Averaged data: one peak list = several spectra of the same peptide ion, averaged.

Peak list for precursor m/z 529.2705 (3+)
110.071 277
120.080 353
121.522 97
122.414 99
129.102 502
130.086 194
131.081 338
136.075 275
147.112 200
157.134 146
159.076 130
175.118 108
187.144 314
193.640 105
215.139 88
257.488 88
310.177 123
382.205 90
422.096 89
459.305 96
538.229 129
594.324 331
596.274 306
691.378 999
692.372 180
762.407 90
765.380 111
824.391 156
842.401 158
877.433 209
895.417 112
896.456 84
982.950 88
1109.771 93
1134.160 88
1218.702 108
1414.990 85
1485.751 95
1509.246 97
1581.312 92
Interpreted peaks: 147.112 [y1 +K]; 310.177 [y2 +Y]; 594.324 [y5 +GLN]; 691.378 [y6 +P]; 762.407 [y7 +A]; 877.433 [y8 +D]; 159.076 [b2 +SA]; 596.274 [b6]; 824.391 [b8 +ID]; 895.417 [b9 +A]; 129.102 [y1-H2O]; 130.086 [y1-NH3]; 131.081 [a2]; 382.205 [PGLN internal]; 110.071 [H immonium]; 136.075 [Y immonium]; 692.372 [y6 isotope]
Likeliest peptide: SAKGHDIDAPGLNYK (0.99)
Mods: none
Formula: C69H108N20O23
Calculated mass: 1584.7896 Da
Intensity explained: 62%
Source protein: DNA topoisomerase 4 subunit A (parC, P0AFI2)
Protein's organism: Escherichia coli
Residues whose order the peaks leave open: S1-A2, K3-D6, G11-N13

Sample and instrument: Taxon: Escherichia coli. Fragmentation: HCD.